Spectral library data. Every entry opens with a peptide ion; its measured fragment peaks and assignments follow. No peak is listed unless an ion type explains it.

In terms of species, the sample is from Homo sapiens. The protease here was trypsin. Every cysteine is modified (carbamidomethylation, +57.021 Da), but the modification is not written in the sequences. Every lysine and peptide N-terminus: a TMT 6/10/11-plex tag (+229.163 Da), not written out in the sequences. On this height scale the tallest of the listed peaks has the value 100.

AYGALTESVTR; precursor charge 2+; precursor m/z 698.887
102.055 9 immonium E
136.076 34 immonium Y
158.092 11 y1-NH3+
175.119 74 y1+
230.170 100 whole tag
259.139 31 y2-NH3+
273.212 35 a1+
292.128 7 internal YGA
301.207 39 b1+
462.267 38 y4+
464.271 11 b2+
521.292 21 b3+
592.327 50 b4+
705.408 40 b5+
806.459 21 b6+
933.499 22 y9+
935.502 12 b7+
1004.525 19 b8-H2O+
1022.540 21 b8+
1096.556 24 y10+
Reliability: firm, 99%

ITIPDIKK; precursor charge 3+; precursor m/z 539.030
230.170 100 whole tag
315.259 17 a1+
343.254 27 b1+
376.277 8 y1+
423.814 25 y3++
444.304 32 b2+
529.850 7 y5++
557.388 19 b3+
769.458 10 b5+
1058.703 32 y5+
Reliability: good, 95%